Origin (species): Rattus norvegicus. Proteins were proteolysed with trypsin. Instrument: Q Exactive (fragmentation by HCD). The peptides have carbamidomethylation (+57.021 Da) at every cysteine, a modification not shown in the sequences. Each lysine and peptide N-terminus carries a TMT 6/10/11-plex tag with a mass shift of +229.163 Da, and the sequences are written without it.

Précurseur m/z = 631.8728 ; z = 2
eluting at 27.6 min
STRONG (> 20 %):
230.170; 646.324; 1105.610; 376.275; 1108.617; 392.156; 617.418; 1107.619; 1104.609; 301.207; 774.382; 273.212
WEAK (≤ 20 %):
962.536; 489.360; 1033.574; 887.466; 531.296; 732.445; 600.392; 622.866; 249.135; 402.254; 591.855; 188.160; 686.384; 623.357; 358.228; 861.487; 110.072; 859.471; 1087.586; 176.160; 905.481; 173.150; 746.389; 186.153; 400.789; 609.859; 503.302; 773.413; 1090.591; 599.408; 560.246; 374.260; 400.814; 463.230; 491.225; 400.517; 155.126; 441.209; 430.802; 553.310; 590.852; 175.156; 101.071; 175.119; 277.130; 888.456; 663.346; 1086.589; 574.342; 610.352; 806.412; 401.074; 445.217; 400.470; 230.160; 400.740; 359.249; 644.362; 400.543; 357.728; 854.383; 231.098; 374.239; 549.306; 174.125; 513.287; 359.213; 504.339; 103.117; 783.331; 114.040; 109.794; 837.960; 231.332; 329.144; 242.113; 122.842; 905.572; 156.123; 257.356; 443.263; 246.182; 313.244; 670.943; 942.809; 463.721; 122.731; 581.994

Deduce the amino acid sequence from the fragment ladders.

Precursor: m/z 631.8728; charge: 2+; neutral mass: 1261.731 Da.

y ladder from the C-terminus, baseline water + proton = 19.018:
y1 376.275: +357.257 = K(+229.16)
y2 489.360: +113.085 = L/I
y3 617.418: +128.058 = Q
y4 732.445: +115.027 = D
y5 861.487: +129.042 = E
y6 962.536: +101.049 = T
Subtract the last y ion from the whole peptide (MH+): 300.20 = A with the terminal +229.16

Reading the b ions from the N-terminus, with a proton (1.007) as the start:
b1 301.207: +300.200 = A with the terminal +229.16
b2 402.254: +101.047 = T
b3 531.296: +129.042 = E
b4 646.324: +115.028 = D
b5 774.382: +128.058 = Q
b6 887.466: +113.084 = L/I
End of the b ladder to MH+ - H2O: 357.26 = K(+229.16)

The sequence assigned to this spectrum is ATEDQLK, and its computed mass is 1261.728 Da. Telling L from I takes more than these masses.

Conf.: firm, 99%
Identified fragments: 101.071 is Q immonium; 230.170 is cleaved tag; 273.212 is a1; 301.207 is b1; 359.249 is y1-NH3; 374.260 is a2; 376.275 is y1; 402.254 is b2; 489.360 is y2; 503.302 is a3; 513.287 is b3-H2O; 531.296 is b3; 599.408 is y3-H2O; 600.392 is y3-NH3; 617.418 is y3; 622.866 is precursor-H2O(2+); 623.357 is precursor-NH3(2+); 646.324 is b4; 732.445 is y4; 746.389 is a5; 774.382 is b5; 859.471 is a6; 861.487 is y5; 887.466 is b6; 962.536 is y6